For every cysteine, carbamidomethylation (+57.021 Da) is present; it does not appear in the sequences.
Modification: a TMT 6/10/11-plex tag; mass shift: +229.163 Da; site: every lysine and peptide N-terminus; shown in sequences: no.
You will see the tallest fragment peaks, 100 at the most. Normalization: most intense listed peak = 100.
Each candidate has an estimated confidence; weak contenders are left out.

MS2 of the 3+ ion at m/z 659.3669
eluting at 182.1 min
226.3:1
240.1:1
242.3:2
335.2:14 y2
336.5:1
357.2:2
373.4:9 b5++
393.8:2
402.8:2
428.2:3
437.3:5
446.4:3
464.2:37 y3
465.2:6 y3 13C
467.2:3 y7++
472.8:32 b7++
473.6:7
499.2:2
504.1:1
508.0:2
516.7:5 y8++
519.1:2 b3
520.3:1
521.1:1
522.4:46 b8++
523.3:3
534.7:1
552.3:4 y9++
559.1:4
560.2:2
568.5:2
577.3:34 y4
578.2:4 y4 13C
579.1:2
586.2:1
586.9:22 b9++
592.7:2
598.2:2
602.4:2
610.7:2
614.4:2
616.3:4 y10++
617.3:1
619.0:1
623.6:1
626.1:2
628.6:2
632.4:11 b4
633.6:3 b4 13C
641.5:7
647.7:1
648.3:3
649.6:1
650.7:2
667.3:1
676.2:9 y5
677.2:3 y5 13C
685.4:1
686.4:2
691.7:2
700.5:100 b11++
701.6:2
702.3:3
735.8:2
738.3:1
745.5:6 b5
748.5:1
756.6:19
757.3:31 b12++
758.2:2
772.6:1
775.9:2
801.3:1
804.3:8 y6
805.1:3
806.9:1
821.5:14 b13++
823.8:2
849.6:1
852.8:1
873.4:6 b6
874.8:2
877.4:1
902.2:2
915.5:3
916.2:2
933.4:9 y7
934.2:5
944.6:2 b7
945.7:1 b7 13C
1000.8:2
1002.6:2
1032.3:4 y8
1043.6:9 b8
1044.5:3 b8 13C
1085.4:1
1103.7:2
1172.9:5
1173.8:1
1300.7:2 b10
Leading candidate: AAFILQAVEQVIECR (0.99)
Calculated monoisotopic mass: 1975.0764 Da
Precursor error: +1.3 ppm
Matched intensity: 73%
Bonds covered: 11 of 14
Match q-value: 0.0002
Protein match: RBR-type E3 ubiquitin transferase (PAPYR_10359, A0ABQ8UBV6)
Residues: 375-389
Organism: Paratrimastix pyriformis

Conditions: The sample material stems from Paratrimastix pyriformis. Conditions of this sample: material: cells; tmt channels: differential centrifugation subcellular fractions (LOPIT). Proteins were proteolysed with trypsin. Run on Orbitrap Fusion, fragmented with CID. The fragment scans are low resolution (about ±0.5 m/z).